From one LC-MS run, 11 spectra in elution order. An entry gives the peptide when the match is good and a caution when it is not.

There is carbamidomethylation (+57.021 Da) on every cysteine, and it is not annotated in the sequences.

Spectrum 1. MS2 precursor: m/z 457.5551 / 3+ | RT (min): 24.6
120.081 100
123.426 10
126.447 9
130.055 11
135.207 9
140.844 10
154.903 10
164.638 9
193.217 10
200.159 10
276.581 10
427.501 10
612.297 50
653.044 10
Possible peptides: {"FFREECQNLK": "tentative"}
Matched peaks:
y9^2: 612.297
imm F: 120.081

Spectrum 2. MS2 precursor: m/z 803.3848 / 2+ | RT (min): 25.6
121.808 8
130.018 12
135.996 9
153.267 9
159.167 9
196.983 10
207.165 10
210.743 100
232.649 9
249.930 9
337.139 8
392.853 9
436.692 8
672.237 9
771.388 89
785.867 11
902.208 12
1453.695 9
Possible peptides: unknown

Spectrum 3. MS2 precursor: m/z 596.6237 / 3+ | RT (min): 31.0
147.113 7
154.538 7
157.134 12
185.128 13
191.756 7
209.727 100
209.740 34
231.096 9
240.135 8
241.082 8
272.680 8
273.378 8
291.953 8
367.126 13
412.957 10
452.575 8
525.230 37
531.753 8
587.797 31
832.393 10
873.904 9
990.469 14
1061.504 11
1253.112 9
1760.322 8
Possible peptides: {"EEGNLALASAYEHQQK": "good"}
Mods: none; Theoretical neutral mass: 1786.8486 Da; Bond coverage: 5 of 15; Source protein: ABC transporter (slr0864, P73758)
Matched peaks:
y1: 147.113
y6: 832.393
y8: 990.469
y9: 1061.504
y10^2: 587.797
b2-H2O: 241.082
b5-H2O: 525.230
a2: 231.096

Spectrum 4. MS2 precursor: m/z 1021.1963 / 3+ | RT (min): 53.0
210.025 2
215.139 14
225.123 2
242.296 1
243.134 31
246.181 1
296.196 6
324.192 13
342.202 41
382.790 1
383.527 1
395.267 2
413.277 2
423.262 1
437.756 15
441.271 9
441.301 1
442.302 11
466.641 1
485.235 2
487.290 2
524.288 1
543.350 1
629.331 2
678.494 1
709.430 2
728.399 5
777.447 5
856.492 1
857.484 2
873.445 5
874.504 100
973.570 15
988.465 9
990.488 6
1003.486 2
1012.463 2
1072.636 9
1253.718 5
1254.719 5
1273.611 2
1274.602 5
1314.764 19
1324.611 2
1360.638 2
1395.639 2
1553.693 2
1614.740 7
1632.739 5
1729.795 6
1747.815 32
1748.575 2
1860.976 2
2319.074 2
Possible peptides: none found

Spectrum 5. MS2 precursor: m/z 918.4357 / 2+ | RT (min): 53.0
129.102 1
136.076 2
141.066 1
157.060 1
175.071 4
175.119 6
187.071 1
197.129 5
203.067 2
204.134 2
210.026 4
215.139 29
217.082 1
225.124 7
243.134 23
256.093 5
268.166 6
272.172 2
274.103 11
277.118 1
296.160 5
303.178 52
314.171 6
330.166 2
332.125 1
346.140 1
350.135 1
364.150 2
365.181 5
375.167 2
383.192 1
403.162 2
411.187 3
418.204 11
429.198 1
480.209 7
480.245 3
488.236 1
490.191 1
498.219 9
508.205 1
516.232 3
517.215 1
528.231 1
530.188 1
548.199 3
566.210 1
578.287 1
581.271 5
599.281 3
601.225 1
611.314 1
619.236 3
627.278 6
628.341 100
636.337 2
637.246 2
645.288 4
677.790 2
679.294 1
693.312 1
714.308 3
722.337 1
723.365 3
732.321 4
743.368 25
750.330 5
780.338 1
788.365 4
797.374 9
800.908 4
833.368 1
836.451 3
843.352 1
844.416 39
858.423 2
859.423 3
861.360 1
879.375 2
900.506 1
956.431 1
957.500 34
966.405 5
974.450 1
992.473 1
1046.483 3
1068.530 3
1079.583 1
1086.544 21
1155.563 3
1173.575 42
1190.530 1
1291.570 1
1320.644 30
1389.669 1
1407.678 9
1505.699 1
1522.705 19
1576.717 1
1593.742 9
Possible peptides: none found

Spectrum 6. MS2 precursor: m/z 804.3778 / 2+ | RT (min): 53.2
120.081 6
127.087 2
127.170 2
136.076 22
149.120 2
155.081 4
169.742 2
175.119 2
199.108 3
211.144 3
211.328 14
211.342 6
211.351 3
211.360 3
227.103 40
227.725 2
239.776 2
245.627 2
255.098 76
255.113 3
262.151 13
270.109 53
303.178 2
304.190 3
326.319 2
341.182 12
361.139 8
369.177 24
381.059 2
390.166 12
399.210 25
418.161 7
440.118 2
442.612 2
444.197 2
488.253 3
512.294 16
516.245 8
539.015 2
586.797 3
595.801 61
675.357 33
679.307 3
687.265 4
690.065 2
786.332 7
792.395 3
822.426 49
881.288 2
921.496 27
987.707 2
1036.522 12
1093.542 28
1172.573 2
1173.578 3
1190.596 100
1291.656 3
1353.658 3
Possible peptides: no peptide assigned

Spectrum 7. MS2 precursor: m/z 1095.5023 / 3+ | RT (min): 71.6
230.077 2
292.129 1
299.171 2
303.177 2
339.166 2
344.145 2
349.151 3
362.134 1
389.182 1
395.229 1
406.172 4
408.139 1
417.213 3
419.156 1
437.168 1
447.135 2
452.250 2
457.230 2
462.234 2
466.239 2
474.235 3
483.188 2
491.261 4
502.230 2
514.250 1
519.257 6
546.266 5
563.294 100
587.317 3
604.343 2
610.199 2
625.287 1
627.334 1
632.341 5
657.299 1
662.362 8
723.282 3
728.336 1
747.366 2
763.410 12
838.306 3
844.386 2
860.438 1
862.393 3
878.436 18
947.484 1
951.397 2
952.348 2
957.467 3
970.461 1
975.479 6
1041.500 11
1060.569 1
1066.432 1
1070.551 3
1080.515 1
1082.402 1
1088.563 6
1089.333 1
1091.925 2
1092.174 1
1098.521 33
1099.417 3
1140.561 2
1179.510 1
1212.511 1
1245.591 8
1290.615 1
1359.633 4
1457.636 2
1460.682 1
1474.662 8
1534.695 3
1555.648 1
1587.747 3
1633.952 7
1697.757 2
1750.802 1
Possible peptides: none found

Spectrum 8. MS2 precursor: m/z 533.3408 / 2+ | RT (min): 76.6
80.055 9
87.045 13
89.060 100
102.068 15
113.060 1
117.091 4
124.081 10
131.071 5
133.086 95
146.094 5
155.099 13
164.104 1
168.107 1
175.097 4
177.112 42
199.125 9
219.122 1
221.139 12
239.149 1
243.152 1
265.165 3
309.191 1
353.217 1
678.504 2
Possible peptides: not identified

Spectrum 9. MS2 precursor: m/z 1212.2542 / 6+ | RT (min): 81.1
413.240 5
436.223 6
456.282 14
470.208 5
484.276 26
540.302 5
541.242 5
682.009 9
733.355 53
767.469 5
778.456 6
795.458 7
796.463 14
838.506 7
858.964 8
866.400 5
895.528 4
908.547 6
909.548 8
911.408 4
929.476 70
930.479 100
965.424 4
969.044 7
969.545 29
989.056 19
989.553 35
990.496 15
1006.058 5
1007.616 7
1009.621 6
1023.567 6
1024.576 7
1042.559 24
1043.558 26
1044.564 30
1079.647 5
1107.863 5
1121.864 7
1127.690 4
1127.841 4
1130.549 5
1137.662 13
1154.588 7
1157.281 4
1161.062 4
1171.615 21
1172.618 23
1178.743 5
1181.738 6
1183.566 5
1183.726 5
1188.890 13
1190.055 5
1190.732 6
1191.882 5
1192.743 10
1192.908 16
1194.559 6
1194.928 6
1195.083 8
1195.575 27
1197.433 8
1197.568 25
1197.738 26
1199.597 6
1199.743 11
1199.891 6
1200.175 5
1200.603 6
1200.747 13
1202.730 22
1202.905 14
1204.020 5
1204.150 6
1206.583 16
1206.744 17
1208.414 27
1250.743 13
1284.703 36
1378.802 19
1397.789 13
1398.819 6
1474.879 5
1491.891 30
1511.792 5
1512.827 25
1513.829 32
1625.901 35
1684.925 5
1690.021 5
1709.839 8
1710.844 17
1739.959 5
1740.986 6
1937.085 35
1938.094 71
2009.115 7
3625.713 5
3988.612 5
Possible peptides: none found

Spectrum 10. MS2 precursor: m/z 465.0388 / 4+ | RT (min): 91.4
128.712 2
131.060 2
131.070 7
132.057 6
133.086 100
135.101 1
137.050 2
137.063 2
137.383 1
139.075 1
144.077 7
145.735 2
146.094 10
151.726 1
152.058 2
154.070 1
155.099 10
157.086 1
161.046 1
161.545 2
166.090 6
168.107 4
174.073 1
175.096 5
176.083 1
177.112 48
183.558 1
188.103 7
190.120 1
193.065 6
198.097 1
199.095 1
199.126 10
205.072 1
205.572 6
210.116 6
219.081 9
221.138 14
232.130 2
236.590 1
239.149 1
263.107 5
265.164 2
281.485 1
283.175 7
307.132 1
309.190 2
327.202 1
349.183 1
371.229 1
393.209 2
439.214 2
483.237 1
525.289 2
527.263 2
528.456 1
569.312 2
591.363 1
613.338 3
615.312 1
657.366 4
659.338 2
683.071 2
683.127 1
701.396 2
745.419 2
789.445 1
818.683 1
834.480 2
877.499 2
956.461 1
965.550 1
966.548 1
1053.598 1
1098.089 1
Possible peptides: none found

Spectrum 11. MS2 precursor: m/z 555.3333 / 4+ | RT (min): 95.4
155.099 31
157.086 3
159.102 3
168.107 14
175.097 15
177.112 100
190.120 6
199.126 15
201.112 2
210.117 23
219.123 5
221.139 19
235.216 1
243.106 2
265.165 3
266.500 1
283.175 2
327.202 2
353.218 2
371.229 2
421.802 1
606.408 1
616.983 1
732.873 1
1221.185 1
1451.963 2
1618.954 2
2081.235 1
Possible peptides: unknown

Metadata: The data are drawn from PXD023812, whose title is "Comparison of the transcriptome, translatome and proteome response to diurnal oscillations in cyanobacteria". The sample is from Synechocystis sp. PCC 6803 substr. GT-I. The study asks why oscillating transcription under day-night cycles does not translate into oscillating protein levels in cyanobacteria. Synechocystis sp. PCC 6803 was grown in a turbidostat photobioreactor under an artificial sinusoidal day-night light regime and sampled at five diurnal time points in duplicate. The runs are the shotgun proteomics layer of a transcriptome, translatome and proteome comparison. Sample details: strain: PCC 6803 substrain GT-I; material: cells; medium: BG-11; setting: turbidostat photobioreactor, artificial day-night light regime, 7% CO2. Digestion of the proteins employed trypsin. Recorded with HCD fragmentation (instrument: Q Exactive HF).